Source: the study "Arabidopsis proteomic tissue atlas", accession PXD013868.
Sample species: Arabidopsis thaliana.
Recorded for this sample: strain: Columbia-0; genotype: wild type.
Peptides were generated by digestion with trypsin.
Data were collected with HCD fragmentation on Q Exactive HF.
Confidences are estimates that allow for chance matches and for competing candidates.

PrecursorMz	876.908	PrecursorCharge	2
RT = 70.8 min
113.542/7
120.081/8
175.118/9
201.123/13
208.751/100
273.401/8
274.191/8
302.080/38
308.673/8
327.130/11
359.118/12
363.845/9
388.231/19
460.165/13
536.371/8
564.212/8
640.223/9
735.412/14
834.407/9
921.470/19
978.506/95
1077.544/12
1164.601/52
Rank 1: DENTESVGGEFTVNVR
Certainty: high, 99%
Modified residues: none; Cleavages seen: 9 of 15; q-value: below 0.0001; Order taken from the database: D1-N3, S6-V7, G9-E10, F11-V13
Ion assignments:
113.542/7 "none"
120.081/8 "imm. F"
175.118/9 "y1"
201.123/13 "int. TV"
208.751/100 "none"
273.401/8 "none"
274.191/8 "y2"
302.080/38 "none"
308.673/8 "none"
327.130/11 "none"
359.118/12 "b3"
363.845/9 "none"
388.231/19 "y3"
460.165/13 "b4"
536.371/8 "none"
564.212/8 "none"
640.223/9 "none"
735.412/14 "y6"
834.407/9 "none"
921.470/19 "y8"
978.506/95 "y9"
1077.544/12 "none"
1164.601/52 "y11"